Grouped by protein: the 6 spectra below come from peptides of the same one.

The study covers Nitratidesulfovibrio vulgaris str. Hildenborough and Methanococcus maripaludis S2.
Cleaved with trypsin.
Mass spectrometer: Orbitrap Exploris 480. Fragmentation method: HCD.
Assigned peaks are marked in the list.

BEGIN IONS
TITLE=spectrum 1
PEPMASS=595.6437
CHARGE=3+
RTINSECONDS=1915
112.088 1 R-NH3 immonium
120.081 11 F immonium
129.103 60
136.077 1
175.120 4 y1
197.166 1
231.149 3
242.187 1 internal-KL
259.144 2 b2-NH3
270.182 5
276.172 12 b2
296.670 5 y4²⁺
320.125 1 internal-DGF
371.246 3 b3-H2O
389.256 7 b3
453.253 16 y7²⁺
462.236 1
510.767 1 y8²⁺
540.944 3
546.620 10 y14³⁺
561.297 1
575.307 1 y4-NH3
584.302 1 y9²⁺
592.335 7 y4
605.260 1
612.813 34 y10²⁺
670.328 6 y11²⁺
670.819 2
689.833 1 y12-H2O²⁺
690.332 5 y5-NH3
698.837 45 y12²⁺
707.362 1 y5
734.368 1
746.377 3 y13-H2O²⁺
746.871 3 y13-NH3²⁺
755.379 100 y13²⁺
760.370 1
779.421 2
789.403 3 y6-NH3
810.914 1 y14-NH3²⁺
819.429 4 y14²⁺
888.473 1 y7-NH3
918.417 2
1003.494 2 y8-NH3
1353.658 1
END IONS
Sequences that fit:
#1 FKLGDGFDVVDFNRR (99%)

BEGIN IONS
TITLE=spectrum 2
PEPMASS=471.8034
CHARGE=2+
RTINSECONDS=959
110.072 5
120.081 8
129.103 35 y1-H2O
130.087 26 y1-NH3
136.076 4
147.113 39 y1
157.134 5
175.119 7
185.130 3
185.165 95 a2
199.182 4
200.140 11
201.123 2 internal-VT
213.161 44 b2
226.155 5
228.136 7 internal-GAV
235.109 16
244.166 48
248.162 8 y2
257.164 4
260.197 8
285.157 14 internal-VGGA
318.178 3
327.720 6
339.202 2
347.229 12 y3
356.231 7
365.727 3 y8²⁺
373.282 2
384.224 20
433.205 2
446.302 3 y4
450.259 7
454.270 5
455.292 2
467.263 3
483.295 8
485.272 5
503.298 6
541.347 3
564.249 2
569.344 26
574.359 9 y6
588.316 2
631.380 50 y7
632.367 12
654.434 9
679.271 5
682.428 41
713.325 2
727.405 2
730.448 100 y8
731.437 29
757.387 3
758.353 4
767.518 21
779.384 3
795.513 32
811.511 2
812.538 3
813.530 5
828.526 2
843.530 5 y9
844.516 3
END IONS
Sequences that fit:
#1 VIVGGAVVTK (99%)

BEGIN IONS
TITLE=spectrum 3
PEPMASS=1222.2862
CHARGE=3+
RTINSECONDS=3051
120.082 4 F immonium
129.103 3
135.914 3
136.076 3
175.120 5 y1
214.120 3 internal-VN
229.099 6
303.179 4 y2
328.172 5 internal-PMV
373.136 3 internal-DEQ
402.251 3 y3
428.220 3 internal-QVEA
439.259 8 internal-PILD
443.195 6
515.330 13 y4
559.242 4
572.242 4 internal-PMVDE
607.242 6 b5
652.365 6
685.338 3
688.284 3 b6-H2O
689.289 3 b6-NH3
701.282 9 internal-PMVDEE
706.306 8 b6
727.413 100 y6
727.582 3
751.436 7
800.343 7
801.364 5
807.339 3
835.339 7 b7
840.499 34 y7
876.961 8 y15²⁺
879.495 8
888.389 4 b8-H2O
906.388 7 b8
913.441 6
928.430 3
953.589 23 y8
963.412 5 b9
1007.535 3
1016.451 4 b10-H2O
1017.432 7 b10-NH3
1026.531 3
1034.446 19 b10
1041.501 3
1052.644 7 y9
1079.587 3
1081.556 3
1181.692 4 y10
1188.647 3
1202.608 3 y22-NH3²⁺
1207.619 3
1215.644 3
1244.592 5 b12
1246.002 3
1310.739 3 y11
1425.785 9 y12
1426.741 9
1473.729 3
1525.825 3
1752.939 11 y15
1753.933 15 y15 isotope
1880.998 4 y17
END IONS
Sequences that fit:
#1 FSDEQVEAGAPILDVNVGAPMVDEEVLLPDLVQR (99%)

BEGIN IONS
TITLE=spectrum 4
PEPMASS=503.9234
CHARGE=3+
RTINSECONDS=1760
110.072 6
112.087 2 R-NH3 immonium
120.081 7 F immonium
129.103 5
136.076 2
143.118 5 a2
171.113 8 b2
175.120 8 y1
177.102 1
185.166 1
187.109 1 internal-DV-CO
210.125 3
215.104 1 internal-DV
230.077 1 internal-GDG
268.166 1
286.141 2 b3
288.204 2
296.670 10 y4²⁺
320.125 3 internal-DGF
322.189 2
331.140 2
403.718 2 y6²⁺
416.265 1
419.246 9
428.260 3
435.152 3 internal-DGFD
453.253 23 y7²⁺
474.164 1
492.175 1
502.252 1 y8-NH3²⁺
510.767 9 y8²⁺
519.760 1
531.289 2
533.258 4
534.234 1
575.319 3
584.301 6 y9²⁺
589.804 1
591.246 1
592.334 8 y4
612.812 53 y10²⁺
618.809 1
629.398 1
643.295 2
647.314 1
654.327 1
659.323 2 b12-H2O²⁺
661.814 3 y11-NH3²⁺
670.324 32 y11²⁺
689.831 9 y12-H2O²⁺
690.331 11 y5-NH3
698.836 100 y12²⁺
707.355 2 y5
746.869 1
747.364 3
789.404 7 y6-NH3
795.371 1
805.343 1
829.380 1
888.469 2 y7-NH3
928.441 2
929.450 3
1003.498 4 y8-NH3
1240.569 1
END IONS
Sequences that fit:
#1 LGDGFDVVDFNRR (99%)

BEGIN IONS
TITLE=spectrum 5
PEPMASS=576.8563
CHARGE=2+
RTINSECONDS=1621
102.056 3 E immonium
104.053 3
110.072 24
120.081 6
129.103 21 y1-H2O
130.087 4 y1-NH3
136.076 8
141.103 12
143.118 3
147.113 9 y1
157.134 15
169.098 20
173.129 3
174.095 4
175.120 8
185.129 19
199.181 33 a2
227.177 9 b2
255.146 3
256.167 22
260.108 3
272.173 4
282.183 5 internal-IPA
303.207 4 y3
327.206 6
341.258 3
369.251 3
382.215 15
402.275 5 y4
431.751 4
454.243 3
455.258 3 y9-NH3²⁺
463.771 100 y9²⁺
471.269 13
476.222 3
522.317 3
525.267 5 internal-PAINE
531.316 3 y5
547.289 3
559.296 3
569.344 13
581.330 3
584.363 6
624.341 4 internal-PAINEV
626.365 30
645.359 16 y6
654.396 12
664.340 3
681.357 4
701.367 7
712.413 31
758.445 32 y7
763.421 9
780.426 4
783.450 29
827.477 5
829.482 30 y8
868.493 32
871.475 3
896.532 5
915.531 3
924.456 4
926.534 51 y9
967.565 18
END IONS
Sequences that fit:
#1 LIPAINEVGVK (99%)
Probably mixed in: ALALAGALPAGAR, 2+, precursor 576.35. Ions: y1 175.120, b2 185.129, b3 256.167, b4 369.251, y5 471.269, y8 712.413, y9 783.450, y10 896.532

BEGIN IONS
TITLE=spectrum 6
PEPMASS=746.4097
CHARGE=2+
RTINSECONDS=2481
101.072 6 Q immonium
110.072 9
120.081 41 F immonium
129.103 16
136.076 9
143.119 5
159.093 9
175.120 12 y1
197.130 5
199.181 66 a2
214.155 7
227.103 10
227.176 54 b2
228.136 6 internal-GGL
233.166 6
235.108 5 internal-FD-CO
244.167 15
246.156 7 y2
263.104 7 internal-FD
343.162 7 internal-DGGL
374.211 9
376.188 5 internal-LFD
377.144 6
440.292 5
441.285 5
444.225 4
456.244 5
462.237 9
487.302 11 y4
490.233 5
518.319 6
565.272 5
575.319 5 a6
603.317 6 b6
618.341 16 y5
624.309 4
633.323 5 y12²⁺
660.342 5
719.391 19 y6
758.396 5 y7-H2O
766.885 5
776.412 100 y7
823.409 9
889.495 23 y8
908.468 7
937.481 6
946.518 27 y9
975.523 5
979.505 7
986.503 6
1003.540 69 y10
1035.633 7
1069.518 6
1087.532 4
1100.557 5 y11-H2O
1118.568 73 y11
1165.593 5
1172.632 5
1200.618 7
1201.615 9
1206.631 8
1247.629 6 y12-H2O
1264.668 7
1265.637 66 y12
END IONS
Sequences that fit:
#1 LLFDGGLGTMLQAR (99%)

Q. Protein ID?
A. Methionine synthase (DVU_1585, Q72BP9, Nitratidesulfovibrio vulgaris).

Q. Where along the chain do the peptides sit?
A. LLFDGGLGTMLQAR (14-27), FKLGDGFDVVDFNRR (71-85), LGDGFDVVDFNRR (73-85), FSDEQVEAGAPILDVNVGAPMVDEEVLLPDLVQR (348-381), LIPAINEVGVK (635-645), VIVGGAVVTK (767-776).

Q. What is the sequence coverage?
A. 10% coverage, from 84 of 804 residues.